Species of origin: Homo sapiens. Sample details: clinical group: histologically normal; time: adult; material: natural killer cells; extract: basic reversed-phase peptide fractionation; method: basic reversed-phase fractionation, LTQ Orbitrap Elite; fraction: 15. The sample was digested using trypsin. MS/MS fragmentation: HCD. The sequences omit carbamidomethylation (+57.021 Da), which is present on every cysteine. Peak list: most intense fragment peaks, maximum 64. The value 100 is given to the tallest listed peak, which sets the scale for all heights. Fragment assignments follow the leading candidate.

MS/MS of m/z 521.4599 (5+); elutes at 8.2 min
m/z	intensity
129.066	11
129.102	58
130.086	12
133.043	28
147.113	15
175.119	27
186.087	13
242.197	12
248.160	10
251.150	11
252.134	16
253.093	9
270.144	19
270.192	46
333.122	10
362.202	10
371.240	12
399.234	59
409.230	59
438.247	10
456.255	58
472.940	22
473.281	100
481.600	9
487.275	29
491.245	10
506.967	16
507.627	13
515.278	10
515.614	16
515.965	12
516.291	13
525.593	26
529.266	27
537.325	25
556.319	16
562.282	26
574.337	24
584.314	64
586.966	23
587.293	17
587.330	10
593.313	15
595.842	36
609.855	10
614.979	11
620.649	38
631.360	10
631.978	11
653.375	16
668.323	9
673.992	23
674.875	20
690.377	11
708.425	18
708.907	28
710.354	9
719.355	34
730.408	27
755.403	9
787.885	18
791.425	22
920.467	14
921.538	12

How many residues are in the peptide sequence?
It has 22 residues.

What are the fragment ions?
y1-H2O 129.102 | y1-NH3 130.086 | imm C(cam) 133.043 | y1 147.113 | GQ internal 186.087 | a2 242.197 | y2 248.160 | LH internal 251.150 | HD internal 253.093 | b2 270.192 | CTA internal 333.122 | y3 362.202 | a3 371.240 | b3 399.234 | b4-H2O 438.247 | b4 456.255 | y4 491.245 | y13^3+ 525.593 | y9^2+ 529.266 | a5 556.319 | y5 562.282 | b5 584.314 | y15^3+ 586.966 | y10^2+ 593.313 | y16^3+ 620.649 | y17^3+ 673.992 | y6 690.377 | y12-H2O^2+ 710.354 | y12^2+ 719.355 | y13^2+ 787.885 | y7 791.425 | y8 920.467

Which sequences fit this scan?
RLEGQCTALHHDKHETKAENTK (confident)

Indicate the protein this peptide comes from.
EF-hand calcium-binding domain-containing protein 4B (CRACR2A, Q9BSW2), residues 286 to 307.

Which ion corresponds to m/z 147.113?
The peak at m/z 147.113 comes from y1, that is, the last residue (K), charge 1+.